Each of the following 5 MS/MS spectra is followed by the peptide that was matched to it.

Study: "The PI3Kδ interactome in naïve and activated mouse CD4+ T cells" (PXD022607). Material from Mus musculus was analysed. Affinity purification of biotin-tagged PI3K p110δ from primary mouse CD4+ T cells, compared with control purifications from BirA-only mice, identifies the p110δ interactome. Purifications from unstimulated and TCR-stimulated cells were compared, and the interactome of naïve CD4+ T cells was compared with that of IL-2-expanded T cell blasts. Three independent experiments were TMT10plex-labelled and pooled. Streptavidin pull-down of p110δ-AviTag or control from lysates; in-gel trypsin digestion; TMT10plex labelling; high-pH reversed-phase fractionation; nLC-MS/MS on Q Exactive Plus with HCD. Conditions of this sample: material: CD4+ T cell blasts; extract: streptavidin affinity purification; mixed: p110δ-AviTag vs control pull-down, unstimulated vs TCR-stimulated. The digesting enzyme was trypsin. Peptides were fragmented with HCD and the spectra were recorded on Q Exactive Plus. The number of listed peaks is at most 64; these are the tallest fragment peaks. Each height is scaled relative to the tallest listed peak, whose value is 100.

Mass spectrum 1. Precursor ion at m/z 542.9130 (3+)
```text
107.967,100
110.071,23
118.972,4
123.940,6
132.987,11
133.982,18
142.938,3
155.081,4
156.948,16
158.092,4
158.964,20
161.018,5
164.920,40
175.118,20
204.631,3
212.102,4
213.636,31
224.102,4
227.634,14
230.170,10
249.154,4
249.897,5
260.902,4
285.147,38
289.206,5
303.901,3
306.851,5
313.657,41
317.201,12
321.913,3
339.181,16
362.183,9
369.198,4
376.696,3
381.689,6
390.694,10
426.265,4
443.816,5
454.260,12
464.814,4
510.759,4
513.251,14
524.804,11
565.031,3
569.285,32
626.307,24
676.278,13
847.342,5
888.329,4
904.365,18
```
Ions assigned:
175.118 y1
369.198 y3
513.251 y5
676.278 y6
847.342 y8
904.365 y9
317.201 b1
454.260 b2
227.634 b2++
569.285 b3
285.147 b3++
626.307 b4
313.657 b4++
362.183 b5++
390.694 b6++
158.092 y1-NH3
381.689 b6-H2O++
289.206 a1
426.265 a2
155.081 int. GP
212.102 int. GPG
110.071 H immonium
230.170 intact tag
ID: [TMT6plex]-SHDGPGGNM[Dioxidation]GSGHR
Confidence in the match: 90%
Protein match: Serine/threonine-protein phosphatase 1 regulatory subunit 10 (Ppp1r10, Q80W00)
Organism: Mus musculus
Precursor neutral mass: 1625.717 Da
Order taken from the database: G7-N8, G10-S11, G12-H13

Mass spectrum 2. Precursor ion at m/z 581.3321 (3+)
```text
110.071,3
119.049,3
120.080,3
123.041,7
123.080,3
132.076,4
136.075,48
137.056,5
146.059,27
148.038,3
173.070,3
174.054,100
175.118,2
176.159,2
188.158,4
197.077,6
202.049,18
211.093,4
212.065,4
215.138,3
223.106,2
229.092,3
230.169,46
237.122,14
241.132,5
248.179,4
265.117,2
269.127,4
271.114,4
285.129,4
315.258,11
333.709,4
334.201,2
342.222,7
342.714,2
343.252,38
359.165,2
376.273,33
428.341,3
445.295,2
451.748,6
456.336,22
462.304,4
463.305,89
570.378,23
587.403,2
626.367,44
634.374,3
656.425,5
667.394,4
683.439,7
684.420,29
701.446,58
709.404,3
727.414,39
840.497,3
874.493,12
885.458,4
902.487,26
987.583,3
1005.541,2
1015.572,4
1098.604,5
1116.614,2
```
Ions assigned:
376.273 y1
463.305 y2
626.367 y3
727.414 y4
840.497 y5
343.252 b1
456.336 b2
570.378 b3
684.420 b4
902.487 b5
1015.572 b6
1116.614 b7
445.295 y2-H2O
709.404 y4-H2O
667.394 b4-NH3
885.458 b5-NH3
1098.604 b7-H2O
315.258 a1
428.341 a2
656.425 a4
874.493 a5
987.583 a6
215.138 int. LT
229.092 int. NN
237.122 int. TY-CO
265.117 int. TY
136.075 Y immonium
230.169 intact tag
ID: [TMT6plex]-LLNNW[Dioxidation]LTYSK[TMT6plex]
Confidence in the match: 90%
Protein match: Serine/threonine-protein phosphatase 1 regulatory subunit 10 (Ppp1r10, Q80W00)
Organism: Mus musculus
Precursor neutral mass: 1740.974 Da
Order taken from the database: none

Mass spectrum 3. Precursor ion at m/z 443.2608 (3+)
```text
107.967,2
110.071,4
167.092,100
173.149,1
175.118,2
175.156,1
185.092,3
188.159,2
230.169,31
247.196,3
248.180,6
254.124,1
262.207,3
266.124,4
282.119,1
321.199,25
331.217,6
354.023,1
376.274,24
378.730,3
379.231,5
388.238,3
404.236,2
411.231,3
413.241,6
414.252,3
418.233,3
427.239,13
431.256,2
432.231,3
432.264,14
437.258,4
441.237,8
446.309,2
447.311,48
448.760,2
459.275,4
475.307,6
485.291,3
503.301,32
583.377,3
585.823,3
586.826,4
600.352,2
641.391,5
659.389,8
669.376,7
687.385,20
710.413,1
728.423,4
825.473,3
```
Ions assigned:
376.274 y1
447.311 y2
641.391 y3
321.199 y3++
728.423 y4
825.473 y5
413.241 y5++
448.760 y6++
331.217 b1
432.264 b2
503.301 b3
600.352 b4
687.385 b5
441.237 b6++
710.413 y4-H2O
404.236 y5-H2O++
414.252 b2-H2O
485.291 b3-H2O
669.376 b5-H2O
432.231 b6-H2O++
475.307 a3
659.389 a5
437.258 prec-H2O+++
185.092 int. PS
254.124 int. SH[Carbamidomethyl]-CO
266.124 int. H[Carbamidomethyl]A
282.119 int. SH[Carbamidomethyl]
110.071 H immonium
230.169 intact tag
ID: [TMT6plex]-TTAPSH[Carbamidomethyl]AK[TMT6plex]
Confidence in the match: 90%
Protein match: Serine/threonine-protein phosphatase 1 regulatory subunit 10 (Ppp1r10, Q80W00)
Organism: Mus musculus
Precursor neutral mass: 1326.761 Da
Order taken from the database: none

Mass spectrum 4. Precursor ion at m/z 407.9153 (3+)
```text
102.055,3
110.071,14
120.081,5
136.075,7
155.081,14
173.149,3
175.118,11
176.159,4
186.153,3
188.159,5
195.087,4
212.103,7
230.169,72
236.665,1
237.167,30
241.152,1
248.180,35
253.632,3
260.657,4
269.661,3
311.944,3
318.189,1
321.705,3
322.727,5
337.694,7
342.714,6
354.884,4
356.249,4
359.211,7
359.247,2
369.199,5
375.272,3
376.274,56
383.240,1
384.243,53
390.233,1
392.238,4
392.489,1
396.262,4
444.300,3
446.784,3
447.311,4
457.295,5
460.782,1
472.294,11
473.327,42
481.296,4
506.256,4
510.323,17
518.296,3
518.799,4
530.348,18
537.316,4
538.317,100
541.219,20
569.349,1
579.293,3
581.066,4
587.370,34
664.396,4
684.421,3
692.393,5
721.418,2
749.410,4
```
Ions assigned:
376.274 y1
473.327 y2
237.167 y2++
530.348 y3
587.370 y4
684.421 y5
342.714 y5++
384.243 b2
481.296 b3
538.317 b4
692.393 b6
749.410 b7
359.247 y1-NH3
356.249 a2
510.323 a4
664.396 a6
721.418 a7
155.081 int. GP
212.103 int. GPG
230.169 intact tag
ID: [TMT6plex]-PGPGPGGPK[TMT6plex]
Confidence in the match: 90%
Precursor neutral mass: 1220.724 Da
Order taken from the database: P1-G2

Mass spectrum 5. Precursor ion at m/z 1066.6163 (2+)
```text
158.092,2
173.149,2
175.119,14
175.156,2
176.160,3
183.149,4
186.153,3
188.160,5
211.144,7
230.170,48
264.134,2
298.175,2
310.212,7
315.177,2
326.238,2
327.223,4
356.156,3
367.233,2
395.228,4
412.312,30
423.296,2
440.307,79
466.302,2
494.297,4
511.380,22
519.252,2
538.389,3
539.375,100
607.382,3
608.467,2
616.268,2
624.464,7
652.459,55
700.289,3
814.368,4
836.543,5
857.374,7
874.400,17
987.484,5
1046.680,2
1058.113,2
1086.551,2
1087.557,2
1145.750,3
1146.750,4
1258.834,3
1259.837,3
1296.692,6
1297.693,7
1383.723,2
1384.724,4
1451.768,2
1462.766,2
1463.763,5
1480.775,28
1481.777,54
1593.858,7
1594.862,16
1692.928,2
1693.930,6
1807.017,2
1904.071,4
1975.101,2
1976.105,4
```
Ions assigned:
175.119 y1
519.252 y4
874.400 y8
987.484 y9
1086.551 y10
1296.692 y12
1383.723 y13
1480.775 y14
1593.858 y15
1692.928 y16
327.223 b1
440.307 b2
539.375 b3
652.459 b4
836.543 b6
1046.680 b8
1145.750 b9
1258.834 b10
158.092 y1-NH3
616.268 y5-NH3
857.374 y8-NH3
1462.766 y14-H2O
412.312 a2
511.380 a3
624.464 a4
1058.113 prec-NH3++
183.149 int. LP-CO
211.144 int. LP
298.175 int. LPS
310.212 int. VLP
356.156 int. PGSN
367.233 int. VIPG
395.228 int. LPSP
423.296 int. LVLP
494.297 int. PSPLV
607.382 int. PSPLVI
230.170 intact tag
1087.557 y10 isotope
1146.750 b9 isotope
1259.837 b10 isotope
1297.693 y12 isotope
ID: [TMT6plex]-PLVLPSPLVIPGSNSQER
Confidence in the match: 99%
Protein match: Serine/threonine-protein phosphatase 1 regulatory subunit 10 (Ppp1r10, Q80W00)
Organism: Mus musculus
Precursor neutral mass: 2131.218 Da
Order taken from the database: P7-L8, P11-N14, S15-E17